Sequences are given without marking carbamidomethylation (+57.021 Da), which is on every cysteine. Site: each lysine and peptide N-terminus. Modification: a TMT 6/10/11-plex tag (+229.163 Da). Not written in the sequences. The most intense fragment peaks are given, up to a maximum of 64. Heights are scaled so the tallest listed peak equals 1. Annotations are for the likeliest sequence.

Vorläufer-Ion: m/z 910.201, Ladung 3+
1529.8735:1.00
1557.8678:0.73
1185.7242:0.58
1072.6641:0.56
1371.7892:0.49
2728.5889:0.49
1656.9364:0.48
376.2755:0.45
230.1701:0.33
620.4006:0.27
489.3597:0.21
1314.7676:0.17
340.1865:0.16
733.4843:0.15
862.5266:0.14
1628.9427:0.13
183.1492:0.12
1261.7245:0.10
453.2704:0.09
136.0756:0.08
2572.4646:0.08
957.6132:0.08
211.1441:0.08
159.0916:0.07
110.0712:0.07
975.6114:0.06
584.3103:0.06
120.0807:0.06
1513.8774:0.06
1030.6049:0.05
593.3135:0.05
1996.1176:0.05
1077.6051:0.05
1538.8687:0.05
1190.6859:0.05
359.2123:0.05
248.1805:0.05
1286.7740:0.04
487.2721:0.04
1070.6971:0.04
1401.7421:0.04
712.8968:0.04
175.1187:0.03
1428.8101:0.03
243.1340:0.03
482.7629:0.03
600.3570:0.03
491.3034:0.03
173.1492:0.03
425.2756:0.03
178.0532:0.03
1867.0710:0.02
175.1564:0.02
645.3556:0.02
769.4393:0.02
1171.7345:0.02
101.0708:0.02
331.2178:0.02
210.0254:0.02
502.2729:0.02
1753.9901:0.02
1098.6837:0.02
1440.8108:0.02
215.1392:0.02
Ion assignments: y1 +K 376.2755, y2 +I 489.3597, y3 +M 620.4006, y4 +I 733.4843, y5 +E 862.5266, y6 +L 975.6114, y7 +P 1072.6641, y8 +V 1171.7345, b1 +E 359.2123, b2 +Q 487.2721, b3 +I 600.3570, b4 +K 957.6132, b5 +L 1070.6971, b6 +D 1185.7242, b7 +E 1314.7676, b8 +G 1371.7892, b9 +W 1557.8678, b10 +V 1656.9364, b11 +P 1753.9901, b12 +L 1867.0710, b13 +E 1996.1176, a1 331.2178, a7 1286.7740, a9 1529.8735, a10 1628.9427, prec 2728.5889, internal PL-28 183.1492, internal PL 211.1441, internal LE-28 215.1392, internal LE 243.1340, internal PLE 340.1865, internal PLEI 453.2704, internal PLEIM 584.3103, imm Q 101.0708, imm W 159.0916, intact tag 230.1701
Peptide call: EQIKLDEGWVPLEIMIK (confidence 99%)
PTMs: only the fixed ones
Formula: C118[13C]12H213N24[15N]3O33S
Monoisotopic mass: 2727.5853 Da
Backbone bonds with an ion: 16 of 16
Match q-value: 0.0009
From protein: Lupus La protein (SSB, P05455)
Location: 38-54
Protein's organism: Homo sapiens
Neutral mass: 2727.581 Da

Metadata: The sample is from Homo sapiens. Sample conditions: material: esophageal biopsy; multiplexed: Barrett's esophagus, paired adjacent normal and non-Barrett's control biopsies. The protein sample was treated with trypsin for digestion. The peptides were measured on Q Exactive HF-X. The software merged each recognised isotope cluster into one peak at charge 1.